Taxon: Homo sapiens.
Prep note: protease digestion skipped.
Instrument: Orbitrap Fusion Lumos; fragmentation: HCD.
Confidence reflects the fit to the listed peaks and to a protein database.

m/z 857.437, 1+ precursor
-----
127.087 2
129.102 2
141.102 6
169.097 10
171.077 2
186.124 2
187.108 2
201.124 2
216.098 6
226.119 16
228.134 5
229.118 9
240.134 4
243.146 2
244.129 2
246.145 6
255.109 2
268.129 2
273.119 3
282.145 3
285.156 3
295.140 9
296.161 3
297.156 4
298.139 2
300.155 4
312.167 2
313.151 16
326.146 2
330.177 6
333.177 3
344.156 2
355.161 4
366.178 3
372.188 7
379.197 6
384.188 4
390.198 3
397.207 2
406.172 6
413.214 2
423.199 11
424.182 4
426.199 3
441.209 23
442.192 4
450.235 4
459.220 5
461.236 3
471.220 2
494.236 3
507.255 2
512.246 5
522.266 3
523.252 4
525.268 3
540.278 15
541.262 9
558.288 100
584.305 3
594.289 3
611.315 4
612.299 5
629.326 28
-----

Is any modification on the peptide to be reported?
No modifications to list.

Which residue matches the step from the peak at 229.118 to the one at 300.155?
The separation is 71.037, consistent with alanine (A) at residue mass 71.037.

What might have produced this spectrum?
EVAPAGSQV - very strong, 99%

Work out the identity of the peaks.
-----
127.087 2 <?>
129.102 2 <?>
141.102 6 <int(AP-CO)>
169.097 10 <int(AP)>
171.077 2 <?>
186.124 2 <?>
187.108 2 <?>
201.124 2 <a2>
216.098 6 <int(SQ)>
226.119 16 <int(PAG)>
228.134 5 <y2-H2O>
229.118 9 <b2>
240.134 4 <int(APA)>
243.146 2 <?>
244.129 2 <?>
246.145 6 <y2>
255.109 2 <int(GSQ-H2O)>
268.129 2 <?>
273.119 3 <int(GSQ)>
282.145 3 <?>
285.156 3 <?>
295.140 9 <?>
296.161 3 <?>
297.156 4 <int(APAG)>
298.139 2 <?>
300.155 4 <b3>
312.167 2 <?>
313.151 16 <int(PAGS)>
326.146 2 <?>
330.177 6 <?>
333.177 3 <y3>
344.156 2 <int(AGSQ)>
355.161 4 <?>
366.178 3 <?>
372.188 7 <y4-H2O>
379.197 6 <b4-H2O>
384.188 4 <?>
390.198 3 <y4>
397.207 2 <b4>
406.172 6 <?>
413.214 2 <?>
423.199 11 <?>
424.182 4 <?>
426.199 3 <?>
441.209 23 <int(PAGSQ)>
442.192 4 <?>
450.235 4 <b5-H2O>
459.220 5 <?>
461.236 3 <y5>
471.220 2 <?>
494.236 3 <?>
507.255 2 <b6-H2O>
512.246 5 <?>
522.266 3 <?>
523.252 4 <?>
525.268 3 <b6>
540.278 15 <y6-H2O>
541.262 9 <y6-NH3>
558.288 100 <y6>
584.305 3 <a7>
594.289 3 <b7-H2O>
611.315 4 <y7-H2O>
612.299 5 <b7>
629.326 28 <y7>
-----

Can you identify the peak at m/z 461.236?
The annotation at m/z 461.236 is y5, which stands for the last 5 residues (AGSQV), charge 1+.

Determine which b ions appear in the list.
b2, b3, b4, b6 and b7.

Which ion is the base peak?
m/z 558.288 is due to y6, that is, the last 6 residues (PAGSQV), charge 1+.

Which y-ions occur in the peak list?
y2, y3, y4, y5, y6 and y7.